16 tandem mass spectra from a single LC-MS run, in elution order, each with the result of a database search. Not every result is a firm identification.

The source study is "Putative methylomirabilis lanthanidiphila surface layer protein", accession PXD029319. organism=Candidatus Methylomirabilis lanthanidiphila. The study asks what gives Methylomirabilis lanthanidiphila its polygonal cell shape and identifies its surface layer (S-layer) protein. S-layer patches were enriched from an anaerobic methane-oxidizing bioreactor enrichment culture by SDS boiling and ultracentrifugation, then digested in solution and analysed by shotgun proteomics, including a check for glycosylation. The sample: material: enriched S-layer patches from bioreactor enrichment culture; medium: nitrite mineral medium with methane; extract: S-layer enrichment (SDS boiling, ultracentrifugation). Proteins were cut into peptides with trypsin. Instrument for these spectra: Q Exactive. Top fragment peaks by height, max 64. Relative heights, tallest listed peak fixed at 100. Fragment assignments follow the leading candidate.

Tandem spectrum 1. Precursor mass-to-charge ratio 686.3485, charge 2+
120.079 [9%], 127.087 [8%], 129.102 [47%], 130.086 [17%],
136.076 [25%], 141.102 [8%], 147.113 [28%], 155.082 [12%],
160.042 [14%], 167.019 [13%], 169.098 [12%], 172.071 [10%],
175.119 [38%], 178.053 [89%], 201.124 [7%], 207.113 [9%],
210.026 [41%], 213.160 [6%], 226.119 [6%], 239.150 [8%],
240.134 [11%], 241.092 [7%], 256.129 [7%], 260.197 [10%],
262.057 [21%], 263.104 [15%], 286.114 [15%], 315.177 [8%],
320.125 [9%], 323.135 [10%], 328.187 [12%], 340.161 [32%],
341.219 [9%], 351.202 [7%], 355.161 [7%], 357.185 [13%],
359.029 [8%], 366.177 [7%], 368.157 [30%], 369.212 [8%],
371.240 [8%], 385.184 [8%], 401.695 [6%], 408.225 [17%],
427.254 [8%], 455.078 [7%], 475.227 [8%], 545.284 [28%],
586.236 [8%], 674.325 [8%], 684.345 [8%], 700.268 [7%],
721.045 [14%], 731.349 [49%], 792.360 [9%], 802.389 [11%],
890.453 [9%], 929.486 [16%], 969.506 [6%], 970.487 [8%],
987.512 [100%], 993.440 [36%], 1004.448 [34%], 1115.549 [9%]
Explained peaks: {"129.102": "y1-H2O", "130.086": "y1-NH3", "147.113": "y1", "172.071": "b3", "240.134": "PAA internal", "286.114": "b4", "355.161": "PAAD internal", "357.185": "a5", "366.177": "y7-NH3^2+", "368.157": "b5-NH3", "385.184": "b5", "401.695": "y8-NH3^2+", "731.349": "y7-NH3", "802.389": "y8-NH3", "890.453": "y9", "969.506": "y10-H2O", "970.487": "y10-NH3", "987.512": "y10"}
Proposed peptide: GGGNVPAADNTLGTK
Probability correct: 0.90
From protein: IPTL-CTERM protein sorting domain-containing protein (MELA_00855, A0A564ZIL9); Protein positions: 157-171; Residues the ladder does not order: A7-T14

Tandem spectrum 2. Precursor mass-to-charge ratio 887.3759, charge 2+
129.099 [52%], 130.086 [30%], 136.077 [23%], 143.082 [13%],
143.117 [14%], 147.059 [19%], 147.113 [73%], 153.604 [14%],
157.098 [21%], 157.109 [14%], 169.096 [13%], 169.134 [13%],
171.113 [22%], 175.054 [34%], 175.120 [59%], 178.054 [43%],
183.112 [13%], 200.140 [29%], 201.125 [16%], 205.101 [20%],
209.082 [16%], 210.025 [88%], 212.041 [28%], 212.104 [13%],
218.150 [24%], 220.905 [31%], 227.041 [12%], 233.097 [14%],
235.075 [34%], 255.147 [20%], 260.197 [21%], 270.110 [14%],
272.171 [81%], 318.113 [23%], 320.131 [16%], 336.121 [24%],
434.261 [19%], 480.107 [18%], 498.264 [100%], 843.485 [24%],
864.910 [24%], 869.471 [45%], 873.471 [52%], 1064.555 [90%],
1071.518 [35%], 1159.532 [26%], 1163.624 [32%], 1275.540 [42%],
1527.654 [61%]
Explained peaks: {"136.077": "immonium Y", "157.109": "y1-H2O", "175.120": "y1", "235.075": "b2", "255.147": "y2-NH3", "272.171": "y2", "318.113": "b3-H2O", "336.121": "b3", "498.264": "y4", "1159.532": "y9"}
Proposed peptide: SM[Oxidation]TYDTMEYHPEPR with an M+1 precursor
Probability correct: 0.65
Runners-up: other [0.35]

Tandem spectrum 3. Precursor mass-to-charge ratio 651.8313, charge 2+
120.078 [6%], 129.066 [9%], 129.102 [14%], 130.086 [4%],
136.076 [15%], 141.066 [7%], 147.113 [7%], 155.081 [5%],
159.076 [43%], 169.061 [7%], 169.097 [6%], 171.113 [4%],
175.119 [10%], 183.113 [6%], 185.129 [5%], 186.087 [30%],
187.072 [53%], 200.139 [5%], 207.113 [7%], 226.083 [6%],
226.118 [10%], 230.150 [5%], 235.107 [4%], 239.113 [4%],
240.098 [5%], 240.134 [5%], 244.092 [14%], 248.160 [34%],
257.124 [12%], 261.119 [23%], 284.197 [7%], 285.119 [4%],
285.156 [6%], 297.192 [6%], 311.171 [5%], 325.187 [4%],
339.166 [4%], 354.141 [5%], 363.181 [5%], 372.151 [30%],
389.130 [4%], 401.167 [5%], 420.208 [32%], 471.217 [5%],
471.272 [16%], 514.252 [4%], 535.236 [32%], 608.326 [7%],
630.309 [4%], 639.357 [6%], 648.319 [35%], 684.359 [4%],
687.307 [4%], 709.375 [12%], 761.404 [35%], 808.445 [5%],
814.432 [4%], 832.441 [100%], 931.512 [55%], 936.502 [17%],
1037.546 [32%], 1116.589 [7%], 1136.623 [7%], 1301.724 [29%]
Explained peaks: {"129.102": "y1-H2O", "130.086": "y1-NH3", "147.113": "y1", "226.083": "b2-H2O", "244.092": "b2", "285.156": "GAVG internal", "354.141": "b4-H2O", "372.151": "b4", "471.217": "b5", "814.432": "y8-H2O", "832.441": "y8", "931.512": "y9"}
Proposed peptide: QDGAVGAQ[Deamidated]VSELK
Probability correct: 0.55
Runners-up: other [0.45]

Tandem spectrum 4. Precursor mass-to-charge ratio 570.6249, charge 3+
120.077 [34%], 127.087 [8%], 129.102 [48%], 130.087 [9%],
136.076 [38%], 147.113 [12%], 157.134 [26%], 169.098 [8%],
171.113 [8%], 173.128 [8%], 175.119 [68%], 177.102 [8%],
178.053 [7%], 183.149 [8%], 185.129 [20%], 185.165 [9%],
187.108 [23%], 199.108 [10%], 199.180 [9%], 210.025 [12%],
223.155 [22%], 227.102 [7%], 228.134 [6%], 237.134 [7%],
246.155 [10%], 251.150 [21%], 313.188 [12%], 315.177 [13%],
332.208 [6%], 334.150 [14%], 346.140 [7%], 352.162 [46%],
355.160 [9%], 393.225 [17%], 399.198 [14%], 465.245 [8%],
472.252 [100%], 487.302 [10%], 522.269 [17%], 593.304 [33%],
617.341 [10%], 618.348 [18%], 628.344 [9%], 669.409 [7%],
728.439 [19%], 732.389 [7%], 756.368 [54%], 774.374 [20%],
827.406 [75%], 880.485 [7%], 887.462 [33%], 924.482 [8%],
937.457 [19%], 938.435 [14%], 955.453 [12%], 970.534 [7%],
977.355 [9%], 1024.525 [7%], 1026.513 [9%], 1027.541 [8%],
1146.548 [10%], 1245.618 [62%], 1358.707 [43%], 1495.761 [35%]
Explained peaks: {"175.119": "y1", "187.108": "a2", "334.150": "b3-H2O", "352.162": "b3", "465.245": "b4", "472.252": "y4", "827.406": "y7-NH3", "1146.548": "y10", "1245.618": "y11", "1358.707": "y12", "1495.761": "y13"}
Proposed peptide: DVHLVTNSTRDPAER
Probability correct: 0.85
Runners-up: other [0.15]
From protein: Uncharacterized protein (MELA_02082, A0A564ZLG0); Protein positions: 183-197; Residues the ladder does not order: D1-V2, T6-D11, P12-E14

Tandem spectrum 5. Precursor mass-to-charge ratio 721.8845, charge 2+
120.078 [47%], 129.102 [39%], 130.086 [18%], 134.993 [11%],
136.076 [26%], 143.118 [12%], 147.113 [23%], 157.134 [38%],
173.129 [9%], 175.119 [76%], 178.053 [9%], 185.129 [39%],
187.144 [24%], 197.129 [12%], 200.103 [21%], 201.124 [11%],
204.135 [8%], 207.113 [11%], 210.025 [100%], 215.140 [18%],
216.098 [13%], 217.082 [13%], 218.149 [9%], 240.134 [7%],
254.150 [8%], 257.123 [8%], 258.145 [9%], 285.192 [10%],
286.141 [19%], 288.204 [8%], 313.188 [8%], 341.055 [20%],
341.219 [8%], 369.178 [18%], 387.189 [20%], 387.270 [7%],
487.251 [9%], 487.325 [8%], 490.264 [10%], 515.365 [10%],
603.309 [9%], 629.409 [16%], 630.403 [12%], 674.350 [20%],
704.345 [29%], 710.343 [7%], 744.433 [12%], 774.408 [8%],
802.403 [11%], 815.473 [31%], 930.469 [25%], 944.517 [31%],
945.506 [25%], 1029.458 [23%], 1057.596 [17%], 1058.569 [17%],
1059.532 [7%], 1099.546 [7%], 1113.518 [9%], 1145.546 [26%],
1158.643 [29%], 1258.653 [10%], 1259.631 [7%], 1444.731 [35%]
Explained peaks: {"157.134": "a2", "175.119": "y1", "185.129": "b2", "603.309": "y5", "674.350": "y6", "802.403": "y7", "930.469": "y8", "1145.546": "y10", "1258.653": "y11"}
Proposed peptide: ALLSQQQAAS[Formyl]LER
Probability correct: 0.80
Runners-up: other [0.20]

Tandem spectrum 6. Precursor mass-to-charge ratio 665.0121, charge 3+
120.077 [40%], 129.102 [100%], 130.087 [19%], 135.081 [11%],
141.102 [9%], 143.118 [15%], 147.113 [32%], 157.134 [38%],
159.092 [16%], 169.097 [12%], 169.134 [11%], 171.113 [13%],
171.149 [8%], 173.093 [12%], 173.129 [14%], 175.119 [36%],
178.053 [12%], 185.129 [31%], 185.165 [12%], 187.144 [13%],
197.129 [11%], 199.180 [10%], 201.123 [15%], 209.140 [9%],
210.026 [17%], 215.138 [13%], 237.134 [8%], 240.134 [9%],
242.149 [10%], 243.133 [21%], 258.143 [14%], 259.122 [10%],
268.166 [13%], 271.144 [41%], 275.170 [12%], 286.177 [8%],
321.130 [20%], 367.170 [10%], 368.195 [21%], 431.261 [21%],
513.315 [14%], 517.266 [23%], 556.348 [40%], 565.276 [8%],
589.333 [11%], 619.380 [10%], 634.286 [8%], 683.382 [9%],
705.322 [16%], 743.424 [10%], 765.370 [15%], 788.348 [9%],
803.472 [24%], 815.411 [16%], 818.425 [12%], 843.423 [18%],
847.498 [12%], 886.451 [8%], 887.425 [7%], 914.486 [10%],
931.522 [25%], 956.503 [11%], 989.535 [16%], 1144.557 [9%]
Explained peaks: {"129.102": "y1-H2O", "130.087": "y1-NH3", "147.113": "y1", "159.092": "immonium W", "258.143": "y2-NH3", "275.170": "y2", "556.348": "y5", "843.423": "y8", "956.503": "y9"}
Proposed peptide: SKNVWVDHALN[Deamidated]GDPAIQK
Probability correct: 0.80
Runners-up: other [0.20]

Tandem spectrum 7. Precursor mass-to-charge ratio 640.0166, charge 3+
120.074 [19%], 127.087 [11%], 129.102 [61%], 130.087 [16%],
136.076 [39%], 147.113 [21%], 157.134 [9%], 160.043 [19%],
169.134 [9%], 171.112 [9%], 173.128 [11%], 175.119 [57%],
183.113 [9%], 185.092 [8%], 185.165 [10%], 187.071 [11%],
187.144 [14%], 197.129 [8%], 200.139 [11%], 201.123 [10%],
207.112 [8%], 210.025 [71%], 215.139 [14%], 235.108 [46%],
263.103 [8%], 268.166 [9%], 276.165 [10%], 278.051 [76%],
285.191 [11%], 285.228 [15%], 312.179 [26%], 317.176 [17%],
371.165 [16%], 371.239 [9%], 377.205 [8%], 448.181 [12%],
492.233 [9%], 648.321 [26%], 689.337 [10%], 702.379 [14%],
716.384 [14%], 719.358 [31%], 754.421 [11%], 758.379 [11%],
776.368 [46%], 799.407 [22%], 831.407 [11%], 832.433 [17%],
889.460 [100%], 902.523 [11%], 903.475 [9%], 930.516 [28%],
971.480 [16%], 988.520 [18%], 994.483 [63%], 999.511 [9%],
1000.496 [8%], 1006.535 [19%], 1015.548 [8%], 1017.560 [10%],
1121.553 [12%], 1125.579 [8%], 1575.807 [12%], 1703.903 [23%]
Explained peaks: {"171.112": "b2", "175.119": "y1", "889.460": "y8", "930.516": "y16^2+", "999.511": "y9-H2O", "1000.496": "y9-NH3"}
Proposed peptide: GLQFLDLIQEGNIGLMR with an M+1 precursor
Probability correct: 0.25
Runners-up: other [0.75]

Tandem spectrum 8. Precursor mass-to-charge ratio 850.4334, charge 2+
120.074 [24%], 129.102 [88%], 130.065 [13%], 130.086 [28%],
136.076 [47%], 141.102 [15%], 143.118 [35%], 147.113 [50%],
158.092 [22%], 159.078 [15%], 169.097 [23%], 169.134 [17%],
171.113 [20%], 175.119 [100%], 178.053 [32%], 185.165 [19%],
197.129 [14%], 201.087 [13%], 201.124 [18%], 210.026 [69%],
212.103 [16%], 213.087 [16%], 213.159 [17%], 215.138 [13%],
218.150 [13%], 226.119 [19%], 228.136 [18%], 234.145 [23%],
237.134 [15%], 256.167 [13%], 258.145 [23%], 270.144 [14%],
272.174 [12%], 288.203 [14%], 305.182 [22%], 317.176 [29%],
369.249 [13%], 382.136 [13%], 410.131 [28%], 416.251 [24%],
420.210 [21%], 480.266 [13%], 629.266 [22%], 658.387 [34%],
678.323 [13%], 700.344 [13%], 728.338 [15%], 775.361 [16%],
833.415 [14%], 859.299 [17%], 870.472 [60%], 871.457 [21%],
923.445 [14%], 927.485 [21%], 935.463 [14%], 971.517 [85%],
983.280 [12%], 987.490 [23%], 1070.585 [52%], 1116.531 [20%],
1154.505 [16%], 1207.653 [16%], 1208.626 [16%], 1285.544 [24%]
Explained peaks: {"158.092": "y1-NH3", "175.119": "y1", "629.266": "b6", "658.387": "y5", "700.344": "a7", "728.338": "b7", "870.472": "y7", "971.517": "y8", "1070.585": "y9", "1207.653": "y10"}
Proposed peptide: FDAGTHVTPDLLQER with an M+1 precursor
Probability correct: 0.85
Runners-up: other [0.15]
From protein: Large ribosomal subunit protein uL15 (rplO, A0A564ZGG8); Protein positions: 85-99; Residues the ladder does not order: F1-T5, P9-D10, L11-E14

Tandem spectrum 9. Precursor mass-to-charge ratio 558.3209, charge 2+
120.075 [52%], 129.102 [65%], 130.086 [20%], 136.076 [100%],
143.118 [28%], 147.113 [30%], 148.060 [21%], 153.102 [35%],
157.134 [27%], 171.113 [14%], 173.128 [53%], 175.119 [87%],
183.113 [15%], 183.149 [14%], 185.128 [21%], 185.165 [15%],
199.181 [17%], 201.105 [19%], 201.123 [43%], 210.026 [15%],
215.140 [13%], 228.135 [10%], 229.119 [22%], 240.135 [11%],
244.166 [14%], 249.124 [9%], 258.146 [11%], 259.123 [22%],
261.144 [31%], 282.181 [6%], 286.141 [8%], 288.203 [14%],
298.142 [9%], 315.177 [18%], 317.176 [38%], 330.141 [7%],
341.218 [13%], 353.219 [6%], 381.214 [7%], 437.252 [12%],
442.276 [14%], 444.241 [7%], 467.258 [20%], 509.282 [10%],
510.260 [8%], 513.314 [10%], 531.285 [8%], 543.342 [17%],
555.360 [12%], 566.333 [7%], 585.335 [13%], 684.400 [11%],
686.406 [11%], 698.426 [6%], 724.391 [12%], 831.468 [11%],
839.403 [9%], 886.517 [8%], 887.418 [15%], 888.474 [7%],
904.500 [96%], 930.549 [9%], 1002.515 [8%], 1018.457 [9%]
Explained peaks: {"175.119": "y1", "201.123": "a2", "229.119": "b2", "288.203": "y2", "298.142": "b3-H2O", "442.276": "y4", "555.360": "y5", "686.406": "y6", "886.517": "y8"}
Proposed peptide: IDSLMLGPLR with an M+1 precursor
Probability correct: 0.99
From protein: Phosphatidylglycerol--prolipoprotein diacylglyceryl transferase (lgt, A0A564ZIL1); Protein positions: 224-233; Residues the ladder does not order: I1-D2, S3-L4, G7-P8

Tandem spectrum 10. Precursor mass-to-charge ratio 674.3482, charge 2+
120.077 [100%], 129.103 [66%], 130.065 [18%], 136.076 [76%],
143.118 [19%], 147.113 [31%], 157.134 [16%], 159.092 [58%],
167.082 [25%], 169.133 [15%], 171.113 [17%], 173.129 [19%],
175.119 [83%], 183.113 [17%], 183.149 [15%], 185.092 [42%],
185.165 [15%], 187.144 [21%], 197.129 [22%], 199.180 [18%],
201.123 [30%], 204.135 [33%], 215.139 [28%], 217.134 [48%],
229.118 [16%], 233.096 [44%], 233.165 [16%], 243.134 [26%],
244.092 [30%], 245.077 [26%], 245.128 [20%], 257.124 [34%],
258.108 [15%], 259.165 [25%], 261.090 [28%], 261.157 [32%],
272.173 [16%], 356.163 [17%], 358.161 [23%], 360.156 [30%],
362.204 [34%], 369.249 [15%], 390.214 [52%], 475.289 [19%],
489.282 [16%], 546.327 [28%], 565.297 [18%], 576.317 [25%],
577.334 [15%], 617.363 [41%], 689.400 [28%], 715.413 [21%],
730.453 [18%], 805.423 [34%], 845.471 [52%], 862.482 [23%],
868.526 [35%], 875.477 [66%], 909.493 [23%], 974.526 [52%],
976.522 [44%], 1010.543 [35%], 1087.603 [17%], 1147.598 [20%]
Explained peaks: {"129.103": "y1-H2O", "147.113": "y1", "159.092": "immonium W", "204.135": "y2", "244.092": "b3", "390.214": "y3", "489.282": "y4", "576.317": "y5", "689.400": "y6", "875.477": "y7"}
Proposed peptide: AGDEVWISVWGK with an M+1 precursor
Probability correct: 0.99
From protein: Nitrite reductase (MELA_00586, A0A564ZFX2); Protein positions: 490-501; Residues the ladder does not order: A1-D3, E4-V5

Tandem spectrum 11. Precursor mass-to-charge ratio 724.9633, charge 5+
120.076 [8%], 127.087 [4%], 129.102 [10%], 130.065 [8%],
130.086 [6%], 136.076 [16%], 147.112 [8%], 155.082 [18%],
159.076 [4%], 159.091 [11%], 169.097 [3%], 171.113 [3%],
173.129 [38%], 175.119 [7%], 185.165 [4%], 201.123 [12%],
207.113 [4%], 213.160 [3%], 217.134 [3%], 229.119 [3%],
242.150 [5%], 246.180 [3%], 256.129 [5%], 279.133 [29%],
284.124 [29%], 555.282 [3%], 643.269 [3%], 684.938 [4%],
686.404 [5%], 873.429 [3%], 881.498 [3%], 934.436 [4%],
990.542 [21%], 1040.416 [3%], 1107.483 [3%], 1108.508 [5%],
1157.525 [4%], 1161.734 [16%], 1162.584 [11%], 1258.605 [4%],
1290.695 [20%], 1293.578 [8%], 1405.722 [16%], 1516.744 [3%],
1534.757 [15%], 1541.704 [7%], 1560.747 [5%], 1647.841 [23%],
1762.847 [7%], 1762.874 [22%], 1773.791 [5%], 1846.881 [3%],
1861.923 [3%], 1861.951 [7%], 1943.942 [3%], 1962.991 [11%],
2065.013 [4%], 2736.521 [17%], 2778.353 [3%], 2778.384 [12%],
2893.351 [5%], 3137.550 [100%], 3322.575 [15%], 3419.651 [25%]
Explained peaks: {"127.087": "PG-CO internal", "136.076": "immonium Y", "155.082": "PG internal", "159.091": "immonium W", "173.129": "a2", "175.119": "y1", "201.123": "b2", "229.119": "DL internal", "284.124": "PGE internal", "643.269": "PGEPFN[Deamidated] internal", "684.938": "y30^5+", "873.429": "y15-NH3^2+", "990.542": "y8", "1157.525": "b21-NH3^2+", "1162.584": "y10", "1258.605": "b23^2+", "1290.695": "y11", "1405.722": "y12", "1516.744": "y13-H2O", "1534.757": "y13", "1560.747": "b28^2+", "1647.841": "y14", "1762.874": "y15", "1861.951": "y16", "1962.991": "y17", "2778.384": "y24", "3137.550": "y27"}
Proposed peptide: SLPGEPFN[Deamidated]GRDWSLTTVDLEN[Deamidated]KGDAYVRPTQR
Probability correct: 0.85
Runners-up: SLPGEPFNGRDWSLTTVDLEN[Deamidated]KGDAYVRPTQR with an M+1 precursor [0.05]
Deamidation and a 13C precursor both add about 1 Da.
From protein: Nitric-oxide reductase (MELA_02434, A0A564ZL33); Protein positions: 277-308; Residues the ladder does not order: S1-L2, P3-E5, P6-N8, G9-T15, A25-R28, P29-Q31

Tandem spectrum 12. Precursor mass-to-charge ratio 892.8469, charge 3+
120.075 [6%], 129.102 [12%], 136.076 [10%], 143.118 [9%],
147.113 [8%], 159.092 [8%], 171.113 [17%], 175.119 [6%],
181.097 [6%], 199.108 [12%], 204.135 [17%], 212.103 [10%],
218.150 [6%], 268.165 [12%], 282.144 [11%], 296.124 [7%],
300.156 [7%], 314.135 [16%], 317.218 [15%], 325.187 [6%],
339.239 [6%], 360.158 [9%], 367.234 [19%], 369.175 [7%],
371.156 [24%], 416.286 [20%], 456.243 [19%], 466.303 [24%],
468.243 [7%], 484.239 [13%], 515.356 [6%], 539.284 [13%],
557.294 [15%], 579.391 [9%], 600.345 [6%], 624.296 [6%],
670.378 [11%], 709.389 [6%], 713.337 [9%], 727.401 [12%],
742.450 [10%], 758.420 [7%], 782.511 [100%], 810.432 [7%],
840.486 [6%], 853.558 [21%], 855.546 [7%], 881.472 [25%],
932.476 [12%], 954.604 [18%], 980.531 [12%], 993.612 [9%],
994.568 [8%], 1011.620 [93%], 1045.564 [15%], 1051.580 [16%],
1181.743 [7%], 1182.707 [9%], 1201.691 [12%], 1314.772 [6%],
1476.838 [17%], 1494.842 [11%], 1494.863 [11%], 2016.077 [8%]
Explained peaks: {"129.102": "y1-H2O", "143.118": "a2", "147.113": "y1", "171.113": "b2", "181.097": "PT-H2O internal", "199.108": "PT internal", "204.135": "y2", "268.165": "b3", "282.144": "PTT-H2O internal", "296.124": "PTD-H2O internal", "300.156": "PTT internal", "314.135": "PTD internal", "317.218": "y3", "367.234": "PGLV internal", "371.156": "PTDG internal", "416.286": "y4", "466.303": "PGLVV internal", "484.239": "PTDGI internal", "515.356": "y5", "539.284": "b6-H2O", "557.294": "b6", "579.391": "PGLVVI internal", "709.389": "b8-H2O", "727.401": "b8", "782.511": "y8", "840.486": "b9", "853.558": "y9", "954.604": "y10", "980.531": "b11-H2O", "993.612": "y11-H2O", "1011.620": "y11", "1051.580": "b12-H2O", "1181.743": "y13", "1476.838": "y16-H2O", "1494.863": "y16"}
Proposed peptide: VAPTTSVALGTALPTDGIGTAPGLVVIGK
Probability correct: 0.99
From protein: IPTL-CTERM protein sorting domain-containing protein (MELA_00855, A0A564ZIL9); Protein positions: 177-205; Residues the ladder does not order: V1-A2, T4-S6, V7-A8, G10-L13, P14-D16, G17-I18, P22-L24

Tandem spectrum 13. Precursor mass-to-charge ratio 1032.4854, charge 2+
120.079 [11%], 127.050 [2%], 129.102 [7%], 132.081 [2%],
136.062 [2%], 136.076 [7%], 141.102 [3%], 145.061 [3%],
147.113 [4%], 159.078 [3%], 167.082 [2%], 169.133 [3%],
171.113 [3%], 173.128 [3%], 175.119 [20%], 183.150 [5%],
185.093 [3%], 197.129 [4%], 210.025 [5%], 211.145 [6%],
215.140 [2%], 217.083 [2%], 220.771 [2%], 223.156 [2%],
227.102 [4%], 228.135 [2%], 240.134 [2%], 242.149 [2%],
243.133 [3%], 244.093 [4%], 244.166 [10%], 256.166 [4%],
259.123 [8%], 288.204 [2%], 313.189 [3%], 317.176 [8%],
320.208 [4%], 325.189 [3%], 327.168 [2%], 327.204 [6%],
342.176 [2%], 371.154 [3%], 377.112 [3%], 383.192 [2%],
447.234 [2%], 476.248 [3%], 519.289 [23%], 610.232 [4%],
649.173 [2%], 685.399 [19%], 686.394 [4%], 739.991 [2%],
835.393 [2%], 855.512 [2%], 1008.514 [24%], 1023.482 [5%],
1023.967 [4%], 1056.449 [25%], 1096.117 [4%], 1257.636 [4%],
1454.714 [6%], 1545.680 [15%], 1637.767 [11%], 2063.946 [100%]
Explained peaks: {"120.079": "immonium F", "175.119": "y1", "215.140": "a2", "228.135": "GIG internal", "243.133": "b2", "244.093": "ADG internal", "288.204": "y2", "476.248": "y9^2+", "519.289": "y5", "610.232": "b5", "1008.514": "y10", "1023.482": "precursor-H2O^2+", "1023.967": "precursor-NH3^2+", "1056.449": "b9", "1454.714": "y14", "1545.680": "b14", "2063.946": "precursor"}
Proposed peptide: ELTEDLFADGIGFDGSSIR with a sodium ion in place of a proton (+21.982 Da); the site is not settled
Probability correct: 0.40
Runners-up: other [0.60]

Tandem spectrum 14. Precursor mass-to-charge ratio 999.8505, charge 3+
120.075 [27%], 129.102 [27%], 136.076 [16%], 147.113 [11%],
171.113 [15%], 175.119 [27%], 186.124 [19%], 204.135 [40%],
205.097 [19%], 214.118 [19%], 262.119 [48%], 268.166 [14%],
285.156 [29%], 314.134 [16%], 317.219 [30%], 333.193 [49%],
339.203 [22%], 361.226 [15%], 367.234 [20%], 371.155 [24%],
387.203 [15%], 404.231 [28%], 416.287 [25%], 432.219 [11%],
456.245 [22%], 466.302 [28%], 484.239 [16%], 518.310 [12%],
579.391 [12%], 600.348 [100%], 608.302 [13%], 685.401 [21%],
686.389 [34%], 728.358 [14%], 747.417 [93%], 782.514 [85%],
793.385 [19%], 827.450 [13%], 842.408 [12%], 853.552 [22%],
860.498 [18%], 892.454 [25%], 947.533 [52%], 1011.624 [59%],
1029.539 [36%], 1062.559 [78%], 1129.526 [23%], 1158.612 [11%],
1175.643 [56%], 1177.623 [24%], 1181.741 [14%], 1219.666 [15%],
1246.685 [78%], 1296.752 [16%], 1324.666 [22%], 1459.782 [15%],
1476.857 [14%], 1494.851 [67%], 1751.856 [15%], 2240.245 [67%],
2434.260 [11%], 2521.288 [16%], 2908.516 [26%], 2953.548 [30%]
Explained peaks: {"175.119": "y1", "186.124": "a3", "214.118": "b3", "285.156": "ANV internal", "339.203": "PLQ internal", "387.203": "FPAA internal", "600.348": "y6", "608.302": "PGDPLQ internal", "728.358": "b9-H2O", "747.417": "y7", "842.408": "b10-H2O", "860.498": "y8", "947.533": "y9", "1062.559": "y10", "1158.612": "y11-NH3", "1175.643": "y11", "1246.685": "y12", "1459.782": "y14", "1751.856": "b19"}
Proposed peptide: GGVSATTTANPGDPLQANVAIDSLFPAASVR
Probability correct: 0.90
From protein: IPTL-CTERM protein sorting domain-containing protein (MELA_00855, A0A564ZIL9); Protein positions: 77-107; Residues the ladder does not order: G1-V3, S4-A17, N18-V19, P26-V30

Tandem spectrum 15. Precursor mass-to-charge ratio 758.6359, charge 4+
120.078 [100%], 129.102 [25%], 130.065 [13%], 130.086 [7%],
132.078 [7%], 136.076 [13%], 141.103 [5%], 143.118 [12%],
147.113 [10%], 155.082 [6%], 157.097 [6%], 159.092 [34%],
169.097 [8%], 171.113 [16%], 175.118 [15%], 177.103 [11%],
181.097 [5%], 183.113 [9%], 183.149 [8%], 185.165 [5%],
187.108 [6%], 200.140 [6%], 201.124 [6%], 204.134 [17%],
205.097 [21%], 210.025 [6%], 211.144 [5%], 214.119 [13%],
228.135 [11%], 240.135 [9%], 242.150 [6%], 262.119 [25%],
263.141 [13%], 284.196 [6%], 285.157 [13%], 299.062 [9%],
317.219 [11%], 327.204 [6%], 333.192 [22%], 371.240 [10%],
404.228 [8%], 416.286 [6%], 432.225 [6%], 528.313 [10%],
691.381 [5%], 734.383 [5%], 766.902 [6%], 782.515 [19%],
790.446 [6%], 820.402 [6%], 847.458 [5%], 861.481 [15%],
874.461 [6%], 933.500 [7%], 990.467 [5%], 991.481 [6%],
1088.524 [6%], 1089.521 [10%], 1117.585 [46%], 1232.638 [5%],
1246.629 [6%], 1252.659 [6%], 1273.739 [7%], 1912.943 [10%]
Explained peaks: {"129.102": "y1-H2O", "130.086": "y1-NH3", "136.076": "immonium Y", "147.113": "y1", "159.092": "immonium W", "200.140": "y2-H2O", "201.124": "y2-NH3", "528.313": "y6", "691.381": "y7", "790.446": "y8", "861.481": "y9", "1912.943": "b18"}
Proposed peptide: KLEDSLM[Oxidation]GHAIISDLSEGWAAVYPAAAAK with an M+1 precursor
Probability correct: 0.55
Runners-up: other [0.45]

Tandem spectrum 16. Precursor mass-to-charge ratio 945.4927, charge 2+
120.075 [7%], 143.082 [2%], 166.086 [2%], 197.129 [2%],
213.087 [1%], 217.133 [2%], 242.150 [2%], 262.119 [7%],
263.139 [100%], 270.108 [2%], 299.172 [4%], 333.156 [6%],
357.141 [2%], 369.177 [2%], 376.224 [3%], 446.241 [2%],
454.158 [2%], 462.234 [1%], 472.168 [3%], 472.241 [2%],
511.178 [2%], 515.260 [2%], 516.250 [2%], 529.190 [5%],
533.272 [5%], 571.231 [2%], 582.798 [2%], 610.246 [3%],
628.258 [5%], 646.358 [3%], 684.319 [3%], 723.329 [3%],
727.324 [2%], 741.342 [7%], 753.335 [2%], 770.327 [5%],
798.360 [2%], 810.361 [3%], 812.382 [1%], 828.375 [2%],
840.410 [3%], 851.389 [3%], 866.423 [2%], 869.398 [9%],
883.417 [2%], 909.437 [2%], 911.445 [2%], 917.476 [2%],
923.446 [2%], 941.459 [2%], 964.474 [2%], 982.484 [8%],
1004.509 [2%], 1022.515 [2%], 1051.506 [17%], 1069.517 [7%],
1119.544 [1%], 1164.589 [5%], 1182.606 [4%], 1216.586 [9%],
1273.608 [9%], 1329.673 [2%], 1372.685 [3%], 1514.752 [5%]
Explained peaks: {"143.082": "b2", "166.086": "y1", "213.087": "PD internal", "242.150": "b3", "262.119": "FN internal", "263.139": "y2", "270.108": "GPD internal", "299.172": "b4", "333.156": "FNA internal", "357.141": "GPDS internal", "369.177": "VGPD internal", "376.224": "y3", "446.241": "IFNA internal", "462.234": "SIFN internal", "472.168": "PDSGD internal", "770.327": "b9", "851.389": "b10-H2O", "869.398": "b10", "964.474": "b11-H2O", "982.484": "b11", "1051.506": "b12-H2O", "1069.517": "b12", "1164.589": "b13-H2O", "1182.606": "b13", "1329.673": "b14", "1514.752": "b16"}
Proposed peptide: AAVGPDSGDVISIFNALPF
Probability correct: 0.99
From protein: Uncharacterized protein (MELA_02082, A0A564ZLG0); Protein positions: 496-514; Residues the ladder does not order: P5-D9, N15-A16